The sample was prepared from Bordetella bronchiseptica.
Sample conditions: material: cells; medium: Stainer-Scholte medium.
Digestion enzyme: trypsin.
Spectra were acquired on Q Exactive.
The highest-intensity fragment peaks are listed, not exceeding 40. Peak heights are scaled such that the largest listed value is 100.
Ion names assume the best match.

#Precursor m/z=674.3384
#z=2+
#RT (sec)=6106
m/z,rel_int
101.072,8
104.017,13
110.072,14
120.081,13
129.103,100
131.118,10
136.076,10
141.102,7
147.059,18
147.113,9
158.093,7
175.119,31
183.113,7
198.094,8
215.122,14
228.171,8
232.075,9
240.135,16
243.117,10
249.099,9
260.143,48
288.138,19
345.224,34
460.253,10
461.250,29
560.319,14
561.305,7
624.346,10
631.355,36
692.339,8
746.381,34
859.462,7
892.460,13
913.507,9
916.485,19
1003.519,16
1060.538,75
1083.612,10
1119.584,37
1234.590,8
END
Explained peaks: y1-NH3 at 158.09 | y1 at 175.12 | int(C(+71.04)G) at 232.08 | a2 at 260.14 | b2 at 288.14 | y5 at 461.25 | y6 at 560.32 | y7 at 631.36 | y8 at 746.38 | y9 at 859.46 | y10 at 916.49 | y11 at 1003.52 | y12 at 1060.54 | y13 at 1234.59
Candidate peptides:
  LC(+71.04)GSGLDAVGSAAR - 0.90
PTMs: propionamide on C2; Formula: C54H94N18O20S; Calculated monoisotopic mass: 1346.6612 Da; Explained intensity: 46%; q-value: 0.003; From protein: Beta-ketoadipyl-CoA thiolase (pcaF, A0ABR4RCN1); Observed mass: 1346.662 Da; Order not shown by the fragments: G10-A13